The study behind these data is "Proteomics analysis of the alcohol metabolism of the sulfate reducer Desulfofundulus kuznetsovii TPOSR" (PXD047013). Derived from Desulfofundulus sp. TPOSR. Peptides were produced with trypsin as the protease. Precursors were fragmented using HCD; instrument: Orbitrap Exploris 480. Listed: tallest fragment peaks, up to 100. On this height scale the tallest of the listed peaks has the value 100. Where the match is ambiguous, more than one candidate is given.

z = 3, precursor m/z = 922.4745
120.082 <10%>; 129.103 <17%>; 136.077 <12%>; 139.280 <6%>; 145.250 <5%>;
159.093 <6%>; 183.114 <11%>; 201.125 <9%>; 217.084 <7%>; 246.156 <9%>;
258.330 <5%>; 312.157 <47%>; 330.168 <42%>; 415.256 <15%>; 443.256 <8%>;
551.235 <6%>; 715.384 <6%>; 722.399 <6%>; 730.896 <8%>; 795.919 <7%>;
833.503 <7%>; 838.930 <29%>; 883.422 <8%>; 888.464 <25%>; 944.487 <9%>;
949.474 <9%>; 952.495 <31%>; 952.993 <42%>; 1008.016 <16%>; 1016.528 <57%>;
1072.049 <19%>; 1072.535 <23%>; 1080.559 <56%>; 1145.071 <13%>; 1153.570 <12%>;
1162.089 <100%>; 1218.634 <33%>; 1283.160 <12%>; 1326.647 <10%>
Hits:
1) LSEIYQQQVSELERISGLTSEEAR: 99%
PTMs: none | Calculated monoisotopic mass: 2764.3879 Da | Error: +5.0 ppm | Share of listed intensity explained: 85% | Bonds covered: 13 of 23 | Protein match: Ribonuclease Y (rny, A0A1M6B8V6) | Position in protein: 125-148 | Observed mass: 2764.402 Da | Residues the ladder does not order: S10-E11, L12-E13, R14-I15, G17-E22, A23-R24
Peak assignments: immonium Y (136.08), b2-H2O (183.11), b2 (201.13), int SE (217.08), y2 (246.16), b3-H2O (312.16), b3 (330.17), a4 (415.26), b4 (443.26), y13 2+ (730.90), y15 2+ (838.93), y16 2+ (888.46), y9 (949.47), b16 2+ (952.50), b16 2+ 13C (952.99), y18-NH3 2+ (1008.02), y18 2+ (1016.53), y19-NH3 2+ (1072.05), b9-NH3 (1072.54), y19 2+ (1080.56), y20-NH3 2+ (1153.57), y20 2+ (1162.09), y11 (1218.63), y22 2+ (1283.16), y23 2+ (1326.65)